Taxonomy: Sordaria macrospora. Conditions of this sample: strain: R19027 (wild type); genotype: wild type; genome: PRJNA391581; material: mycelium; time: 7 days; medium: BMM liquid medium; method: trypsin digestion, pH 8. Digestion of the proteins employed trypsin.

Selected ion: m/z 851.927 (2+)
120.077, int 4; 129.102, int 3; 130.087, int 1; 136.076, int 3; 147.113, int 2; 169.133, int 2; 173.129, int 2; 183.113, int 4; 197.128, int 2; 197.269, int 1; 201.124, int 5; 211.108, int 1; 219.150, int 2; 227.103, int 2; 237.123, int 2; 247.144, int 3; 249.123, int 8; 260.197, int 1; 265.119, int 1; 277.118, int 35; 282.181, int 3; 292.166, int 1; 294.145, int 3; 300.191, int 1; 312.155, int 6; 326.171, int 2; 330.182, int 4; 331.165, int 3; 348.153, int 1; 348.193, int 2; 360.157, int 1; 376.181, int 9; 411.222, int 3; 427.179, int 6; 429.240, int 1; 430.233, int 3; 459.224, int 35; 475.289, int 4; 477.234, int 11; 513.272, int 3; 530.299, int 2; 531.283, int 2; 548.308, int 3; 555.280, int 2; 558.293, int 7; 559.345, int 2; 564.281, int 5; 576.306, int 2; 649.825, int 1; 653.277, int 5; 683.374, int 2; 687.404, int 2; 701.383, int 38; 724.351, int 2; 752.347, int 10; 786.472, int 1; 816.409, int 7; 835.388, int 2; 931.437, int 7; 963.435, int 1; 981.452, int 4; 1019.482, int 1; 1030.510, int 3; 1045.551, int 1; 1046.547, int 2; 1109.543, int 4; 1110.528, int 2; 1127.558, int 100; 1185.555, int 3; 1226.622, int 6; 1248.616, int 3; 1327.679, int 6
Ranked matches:
#1 FEVTVPVDDPEVTQK (confident)
Modified residues: none; Explained intensity: 81%; Source protein: Uncharacterized protein (SMACR_03336, A0A8S8ZG01); Precursor neutral mass: 1701.839 Da; Order not shown by the fragments: F1-E2, P10-E11, V12-Q14
Assignments: 147.113 = y1; 475.289 = y4; 701.383 = y6; 816.409 = y7; 931.437 = y8; 1030.510 = y9; 1127.558 = y10; 564.281 = y10++; 1226.622 = y11; 1327.679 = y12; 277.118 = b2; 376.181 = b3; 477.234 = b4; 576.306 = b5; 129.102 = y1-H2O; 130.087 = y1-NH3; 683.374 = y6-H2O; 1109.543 = y10-H2O; 1110.528 = y10-NH3; 555.280 = y10-H2O++; 459.224 = b4-H2O; 558.293 = b5-H2O; 249.123 = a2; 348.193 = a3; 548.308 = a5; 169.133 = int. VP-CO; 173.129 = int. VT-CO; 183.113 = int. VT-H2O; 197.128 = int. VP; 201.124 = int. VT; 227.103 = int. PE; 282.181 = int. VTV-H2O; 300.191 = int. VTV; 312.155 = int. PVD; 326.171 = int. PEV; 411.222 = int. VPVD; 427.179 = int. PVDD; 653.277 = int. PVDDPE